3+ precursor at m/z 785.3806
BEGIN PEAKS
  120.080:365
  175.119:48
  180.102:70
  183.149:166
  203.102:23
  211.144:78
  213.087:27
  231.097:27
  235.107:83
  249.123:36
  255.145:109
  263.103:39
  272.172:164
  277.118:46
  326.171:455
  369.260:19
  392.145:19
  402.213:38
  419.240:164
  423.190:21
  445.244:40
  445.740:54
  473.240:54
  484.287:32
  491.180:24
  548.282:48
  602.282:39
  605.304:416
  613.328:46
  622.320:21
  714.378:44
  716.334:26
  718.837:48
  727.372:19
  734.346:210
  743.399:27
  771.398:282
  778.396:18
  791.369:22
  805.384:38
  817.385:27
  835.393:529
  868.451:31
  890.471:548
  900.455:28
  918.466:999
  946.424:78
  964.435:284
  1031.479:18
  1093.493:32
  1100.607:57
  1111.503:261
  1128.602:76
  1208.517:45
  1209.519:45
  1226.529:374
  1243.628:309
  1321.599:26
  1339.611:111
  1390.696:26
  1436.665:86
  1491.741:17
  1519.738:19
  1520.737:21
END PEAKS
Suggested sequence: IVRDETGFPLDFETEGEFPR (prob. 0.99)
Modified residues: none; Formula: C106H156N26O35; Theoretical neutral mass: 2353.1226 Da; Share of listed intensity explained: 95%; Cleavages seen: 17 of 19; Residues the ladder does not order: I1-R3
Fragment annotation: b8 = 918.466, a8 = 890.471, y7 = 835.393, internal PLD = 326.171, y5 = 605.304, y10 = 1226.529, immonium F = 120.080, b11 = 1243.628, y8 = 964.435, b7 = 771.398, y9 = 1111.503, y6 = 734.346, internal PL-CO = 183.149, y3 = 419.240, y2 = 272.172, y11 = 1339.611, y2-NH3 = 255.145, y12 = 1436.665, internal DF-CO = 235.107, internal PL = 211.144, y8-H2O = 946.424, b10 = 1128.602, a10 = 1100.607, internal FPLD = 473.240, y4 = 548.282, y1 = 175.119, y12++ = 718.837, b5 = 613.328, internal FE = 277.118, y10-H2O iso1 = 1209.519, y10-H2O = 1208.517, b6 = 714.378, internal PLDFE = 602.282, internal DF = 263.103, y3-NH3 = 402.213, internal FE-CO = 249.123, b4 = 484.287, y9-H2O = 1093.493, b8-H2O = 900.455, internal ET-H2O = 213.087, y7-H2O = 817.385, internal ET = 231.097, a7 = 743.399, y11-H2O = 1321.599, y6-H2O = 716.334, b12 = 1390.696, internal ET-CO = 203.102, b11++ = 622.320, b13 iso1 = 1520.737, b3 = 369.260, internal DFE = 392.145, b13 = 1519.738, a13 = 1491.741

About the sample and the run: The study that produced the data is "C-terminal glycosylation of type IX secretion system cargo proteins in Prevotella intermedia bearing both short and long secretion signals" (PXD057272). The sample was prepared from Prevotella intermedia ATCC 25611 = DSM 20706. Sample details: strain: ATCC 25611; medium: brain-heart infusion and tryptic soy broth with hemin, vitamin K and cysteine; time: 24 h growth. Digestion protease: trypsin. The measurements were made on Orbitrap Fusion Lumos.